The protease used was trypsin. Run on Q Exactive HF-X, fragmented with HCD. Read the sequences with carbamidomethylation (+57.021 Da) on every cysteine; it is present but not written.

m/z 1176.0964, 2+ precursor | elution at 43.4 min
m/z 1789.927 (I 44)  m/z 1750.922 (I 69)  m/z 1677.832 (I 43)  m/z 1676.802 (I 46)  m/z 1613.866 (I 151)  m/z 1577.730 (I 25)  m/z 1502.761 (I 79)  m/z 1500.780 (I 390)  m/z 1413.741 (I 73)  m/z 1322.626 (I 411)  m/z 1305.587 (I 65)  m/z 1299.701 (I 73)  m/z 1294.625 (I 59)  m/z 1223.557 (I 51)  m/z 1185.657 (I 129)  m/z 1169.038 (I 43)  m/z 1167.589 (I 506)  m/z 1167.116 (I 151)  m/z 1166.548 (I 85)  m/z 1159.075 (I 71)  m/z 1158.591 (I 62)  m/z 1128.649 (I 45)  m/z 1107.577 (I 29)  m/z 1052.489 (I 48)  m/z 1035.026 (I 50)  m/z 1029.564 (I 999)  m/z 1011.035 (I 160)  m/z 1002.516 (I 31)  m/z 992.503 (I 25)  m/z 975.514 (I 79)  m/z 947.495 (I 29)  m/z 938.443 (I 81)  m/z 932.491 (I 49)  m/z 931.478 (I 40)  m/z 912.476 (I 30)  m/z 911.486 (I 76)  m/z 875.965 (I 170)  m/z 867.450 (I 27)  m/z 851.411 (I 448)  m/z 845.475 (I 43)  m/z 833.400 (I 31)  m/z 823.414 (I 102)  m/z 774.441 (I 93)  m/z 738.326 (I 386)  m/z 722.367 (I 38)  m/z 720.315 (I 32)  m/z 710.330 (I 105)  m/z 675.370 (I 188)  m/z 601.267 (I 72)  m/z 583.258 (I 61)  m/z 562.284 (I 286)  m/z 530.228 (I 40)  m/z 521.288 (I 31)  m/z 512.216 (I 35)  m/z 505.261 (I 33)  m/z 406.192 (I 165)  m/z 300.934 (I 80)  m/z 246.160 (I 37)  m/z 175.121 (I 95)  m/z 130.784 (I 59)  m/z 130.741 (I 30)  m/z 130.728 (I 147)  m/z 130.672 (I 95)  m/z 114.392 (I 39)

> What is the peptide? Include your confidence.
#1 GGTDAGAAHISNNGVPSAVIGVCAR (confidence 0.99)

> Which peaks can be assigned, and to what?
175.121 = y1, 246.160 = y2, 406.192 = y3, 505.261 = y4, 562.284 = y5, 675.370 = y6, 774.441 = y7, 845.475 = y8, 1029.564 = y10, 1185.657 = y12, 1299.701 = y13, 1413.741 = y14, 1500.780 = y15, 1613.866 = y16, 1750.922 = y17, 875.965 = y17(2+), 911.486 = y18(2+), 975.514 = y20(2+), 1011.035 = y21(2+), 530.228 = b7, 601.267 = b8, 738.326 = b9, 851.411 = b10, 938.443 = b11, 1052.489 = b12, 1223.557 = b14, 1322.626 = b15, 867.450 = y17-NH3(2+), 1002.516 = y21-NH3(2+), 512.216 = b7-H2O, 583.258 = b8-H2O, 720.315 = b9-H2O, 833.400 = b10-H2O, 1305.587 = b15-NH3, 710.330 = a9, 823.414 = a10, 1294.625 = a15, 1167.589 = parent-NH3(2+)